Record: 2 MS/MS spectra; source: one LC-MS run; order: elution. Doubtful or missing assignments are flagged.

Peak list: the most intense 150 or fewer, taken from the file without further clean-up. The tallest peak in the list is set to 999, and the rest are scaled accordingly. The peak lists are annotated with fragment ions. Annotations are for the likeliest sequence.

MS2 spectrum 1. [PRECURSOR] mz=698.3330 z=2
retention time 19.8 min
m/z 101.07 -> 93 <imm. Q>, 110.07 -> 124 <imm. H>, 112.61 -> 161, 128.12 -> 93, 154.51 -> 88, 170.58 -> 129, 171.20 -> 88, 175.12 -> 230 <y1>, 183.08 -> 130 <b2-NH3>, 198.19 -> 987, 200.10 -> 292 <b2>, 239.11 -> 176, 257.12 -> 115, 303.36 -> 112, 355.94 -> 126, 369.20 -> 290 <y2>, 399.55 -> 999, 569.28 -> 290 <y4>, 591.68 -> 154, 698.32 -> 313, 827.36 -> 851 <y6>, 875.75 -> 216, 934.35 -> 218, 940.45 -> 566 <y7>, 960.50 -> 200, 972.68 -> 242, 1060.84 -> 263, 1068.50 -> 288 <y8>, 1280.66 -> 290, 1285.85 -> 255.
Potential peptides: {"AQQQIEEAEH(+57.02)R": 0.75}

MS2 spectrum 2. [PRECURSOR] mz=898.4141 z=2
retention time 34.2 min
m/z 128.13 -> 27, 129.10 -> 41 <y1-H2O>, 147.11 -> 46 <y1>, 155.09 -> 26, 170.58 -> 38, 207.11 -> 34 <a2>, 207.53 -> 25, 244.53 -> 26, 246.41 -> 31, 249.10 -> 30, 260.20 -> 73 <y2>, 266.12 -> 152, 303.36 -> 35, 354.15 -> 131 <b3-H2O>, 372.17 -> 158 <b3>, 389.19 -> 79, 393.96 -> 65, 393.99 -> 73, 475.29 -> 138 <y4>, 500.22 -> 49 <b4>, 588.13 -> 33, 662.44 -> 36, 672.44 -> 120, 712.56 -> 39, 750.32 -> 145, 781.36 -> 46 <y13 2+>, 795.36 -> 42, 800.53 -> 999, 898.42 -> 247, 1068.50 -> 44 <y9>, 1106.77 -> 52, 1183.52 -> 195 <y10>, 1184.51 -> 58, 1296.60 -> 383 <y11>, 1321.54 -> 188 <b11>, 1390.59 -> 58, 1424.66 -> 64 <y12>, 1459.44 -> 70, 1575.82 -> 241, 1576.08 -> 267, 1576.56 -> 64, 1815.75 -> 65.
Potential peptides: {"AYHQLDENNVDSQLK + a sodium ion in place of a proton (+21.982 Da) (site open)": 0.90}

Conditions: Organism of origin: Schistosoma mansoni. Dissected worm fragments were sonicated, denatured with RapiGest, reduced, alkylated and trypsin-digested; 700 ng of peptides per run were separated over a 90 min gradient on a Q Exactive HF in positive mode with Top16 DDA. Experimental condition: material: esophageal fragment of adult worm; time: adult, 45 days after mouse infection. Protease for the digest: trypsin. Mass spectrometer used: Q Exactive HF.